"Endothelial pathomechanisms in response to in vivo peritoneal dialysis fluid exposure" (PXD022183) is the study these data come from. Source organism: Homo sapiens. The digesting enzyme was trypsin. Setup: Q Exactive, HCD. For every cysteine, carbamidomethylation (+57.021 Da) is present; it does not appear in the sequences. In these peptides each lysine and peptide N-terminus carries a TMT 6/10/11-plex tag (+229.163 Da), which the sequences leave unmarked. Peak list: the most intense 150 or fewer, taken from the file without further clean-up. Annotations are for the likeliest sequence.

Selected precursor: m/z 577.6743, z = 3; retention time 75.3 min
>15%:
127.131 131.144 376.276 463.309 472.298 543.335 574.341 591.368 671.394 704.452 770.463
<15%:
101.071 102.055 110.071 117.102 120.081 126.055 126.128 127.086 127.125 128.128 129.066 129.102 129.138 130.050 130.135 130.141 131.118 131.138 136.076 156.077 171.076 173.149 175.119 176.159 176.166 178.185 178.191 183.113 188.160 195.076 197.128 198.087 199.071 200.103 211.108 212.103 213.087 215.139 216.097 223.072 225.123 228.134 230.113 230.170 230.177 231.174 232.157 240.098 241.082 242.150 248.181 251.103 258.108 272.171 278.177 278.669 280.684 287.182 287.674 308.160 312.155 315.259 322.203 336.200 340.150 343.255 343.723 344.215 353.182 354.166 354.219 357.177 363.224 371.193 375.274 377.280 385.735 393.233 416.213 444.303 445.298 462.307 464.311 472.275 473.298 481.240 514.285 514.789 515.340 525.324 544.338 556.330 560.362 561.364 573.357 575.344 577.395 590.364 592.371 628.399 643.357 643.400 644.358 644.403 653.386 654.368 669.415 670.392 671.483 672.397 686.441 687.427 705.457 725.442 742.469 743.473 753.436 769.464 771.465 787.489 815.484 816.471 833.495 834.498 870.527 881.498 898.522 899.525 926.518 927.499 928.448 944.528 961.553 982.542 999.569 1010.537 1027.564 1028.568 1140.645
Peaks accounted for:
ion	m/z
y1	376.276
y2	463.309
y2++	232.157
y3	591.368
y4	704.452
y5	833.495
y6	961.553
b1	343.255
b2	472.298
b3	543.335
b4	671.394
b5	770.463
b6	898.522
b7	1027.564
b8	1140.645
y2-H2O	445.298
y3-H2O	573.357
y3-NH3	574.341
y3-H2O++	287.182
y3-NH3++	287.674
y4-H2O	686.441
y4-NH3	687.427
y4-H2O++	343.723
y4-NH3++	344.215
y5-H2O	815.484
y5-NH3	816.471
y6-NH3	944.528
y6-H2O++	472.275
b3-H2O	525.324
b4-H2O	653.386
b4-NH3	654.368
b5-NH3	753.436
b6-NH3	881.498
b7-NH3	1010.537
a1	315.259
a2	444.303
a3	515.340
a4	643.400
a5	742.469
a6	870.527
a7	999.569
int QS-H2O	198.087
int AQ	200.103
int QS	216.097
int QV	228.134
int QE-CO	230.113
int QE-H2O	240.098
int LQ	242.150
int QE	258.108
int QEL-H2O	353.182
int VQE	357.177
int QEL	371.193
immonium Q	101.071
immonium E	102.055
tag ion	230.170
reporter ion	126.128
reporter ion	127.125
reporter ion	127.131
reporter ion	128.128
reporter ion	129.138
reporter ion	130.135
reporter ion	130.141
reporter ion	131.138
reporter ion	131.144
tag ion M+1	231.174
y1 M+1	377.280
y2 M+1	464.311
b2 M+1	473.298
b3 M+1	544.338
y3-NH3 M+1	575.344
y3 M+1	592.371
a4 M+1	644.403
b4 M+1	672.397
y4 M+1	705.457
a5 M+1	743.473
b5 M+1	771.465
y5 M+1	834.498
b6 M+1	899.525
b7 M+1	1028.568
Possible peptides:
1. LEAQVQELQSK (0.99)
Molecular formula: C70[13C]8H133N17[15N]2O24
Theoretical neutral mass: 1729.9980 Da
Intensity explained: 83%
Bond coverage: 10 of 10
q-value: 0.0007
Protein: Myosin-11 (MYH11, P35749)
Order not fixed by the main ion series: none